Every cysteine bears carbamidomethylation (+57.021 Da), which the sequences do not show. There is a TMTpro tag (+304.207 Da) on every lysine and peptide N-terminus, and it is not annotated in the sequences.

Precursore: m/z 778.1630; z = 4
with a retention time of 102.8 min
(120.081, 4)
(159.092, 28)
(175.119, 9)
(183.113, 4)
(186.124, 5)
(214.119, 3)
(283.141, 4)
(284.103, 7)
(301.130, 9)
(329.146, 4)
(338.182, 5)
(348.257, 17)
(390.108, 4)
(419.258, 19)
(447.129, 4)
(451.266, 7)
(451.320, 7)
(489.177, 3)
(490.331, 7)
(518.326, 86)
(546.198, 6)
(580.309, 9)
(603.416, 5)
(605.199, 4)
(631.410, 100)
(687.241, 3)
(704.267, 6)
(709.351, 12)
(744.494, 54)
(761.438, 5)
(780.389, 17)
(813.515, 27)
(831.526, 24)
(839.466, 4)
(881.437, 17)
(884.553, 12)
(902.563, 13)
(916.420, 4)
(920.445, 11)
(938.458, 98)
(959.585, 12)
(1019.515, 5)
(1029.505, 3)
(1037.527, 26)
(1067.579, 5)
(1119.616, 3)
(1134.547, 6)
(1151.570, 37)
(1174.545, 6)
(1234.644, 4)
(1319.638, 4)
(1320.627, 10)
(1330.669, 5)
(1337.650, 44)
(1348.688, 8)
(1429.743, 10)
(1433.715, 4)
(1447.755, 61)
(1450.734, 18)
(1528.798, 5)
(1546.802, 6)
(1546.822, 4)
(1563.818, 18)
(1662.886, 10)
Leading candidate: NVLLSAGCDNVVLIWNVGTAEELYR
Conf.: confident
Mods: only the fixed ones | Elemental formula: C132[13C]7H222N34[15N]2O42S | Precursor mass error: -0.3 ppm | Intensity explained: 91% | Cleavages seen: 24 of 24 | Protein: Coronin-1B (Coro1b, O89046) | Position in protein: 146-170 | Organism: Rattus norvegicus | Precursor neutral mass: 3108.623 Da
Annotation: W immonium 159.092, y1 175.119, int. NV-CO 186.124, int. NV 214.119, int. WN 301.130, int. DNV 329.146, y2 338.182, int. CDN 390.108, b1 419.258, int. GCDN 447.129, y3 451.266, int. CDNV 489.177, a2 490.331, b2 518.326, y4 580.309, a3 603.416, b3 631.410, y5 709.351, b4 744.494, y6 780.389, b5-H2O 813.515, b5 831.526, y7 881.437, b6-H2O 884.553, b6 902.563, y8-H2O 920.445, y8 938.458, b7 959.585, y9-H2O 1019.515, y9 1037.527, b8 1119.616, y10-NH3 1134.547, y10 1151.570, b9 1234.644, y11-H2O 1319.638, y11-NH3 1320.627, b10-H2O 1330.669, y11 1337.650, b10 1348.688, b11-H2O 1429.743, y12-NH3 1433.715, b11 1447.755, y12 1450.734, y13-NH3 1546.802, b12 1546.822, y13 1563.818, y14 1662.886

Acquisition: The sample material stems from Rattus norvegicus. Experimental condition: material: hippocampus; time: aged (70 weeks old at start); tmt mix: ethanol gavage and water gavage rats; fraction: 9. Enzyme used for proteolysis: trypsin. Run on Q Exactive HF.